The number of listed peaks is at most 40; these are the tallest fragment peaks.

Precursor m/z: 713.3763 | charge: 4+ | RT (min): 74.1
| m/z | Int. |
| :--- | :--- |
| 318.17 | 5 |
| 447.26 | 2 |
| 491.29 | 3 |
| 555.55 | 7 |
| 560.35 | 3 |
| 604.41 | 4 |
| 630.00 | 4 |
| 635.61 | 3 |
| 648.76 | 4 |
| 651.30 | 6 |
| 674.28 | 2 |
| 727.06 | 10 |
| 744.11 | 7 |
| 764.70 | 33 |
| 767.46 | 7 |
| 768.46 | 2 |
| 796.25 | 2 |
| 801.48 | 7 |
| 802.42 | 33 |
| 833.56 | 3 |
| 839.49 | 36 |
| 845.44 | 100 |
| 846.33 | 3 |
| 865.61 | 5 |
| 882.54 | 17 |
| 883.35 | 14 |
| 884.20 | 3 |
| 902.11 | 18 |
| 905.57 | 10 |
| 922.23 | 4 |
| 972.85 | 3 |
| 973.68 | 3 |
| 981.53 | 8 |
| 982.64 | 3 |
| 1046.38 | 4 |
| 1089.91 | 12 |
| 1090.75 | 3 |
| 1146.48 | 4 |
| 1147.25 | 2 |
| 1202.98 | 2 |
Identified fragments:
318.17,b(3)
447.26,b(4)
491.29,y(5)
560.35,b(5)
604.41,y(6)
727.06,y(19)+++
744.11,y(13)++
764.70,y(20)+++
767.46,y(7)
768.46,y(7) isotope
801.48,y(14)++
802.42,y(21)+++
845.44,y(22)+++ or b(22)+++
882.54,y(8)
902.11,y(24)+++ or b(24)+++
922.23,y(16)++
972.85,y(17)++
981.53,y(9)
982.64,y(9) isotope
1046.38,y(18)++
1089.91,y(19)++
1202.98,y(21)++
Best match: M[Oxidation]GIEILSFTIKDVYDKVDYLSSLGK, probability 99%
Calculated mass: 2849.4772 Da; Share of listed intensity explained: 72%; Bonds covered: 14 of 24

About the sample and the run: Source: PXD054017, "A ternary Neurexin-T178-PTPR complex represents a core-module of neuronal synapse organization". The study's record names Mus musculus and Rattus norvegicus. Sample details: material: brain membrane fraction; treatment: affinity purification with anti-TAFA2; method: Orbitrap Elite, CID top10. Peptides were produced with trypsin as the protease. Fragmentation method: CID. The fragment scans are low resolution (about ±0.5 m/z).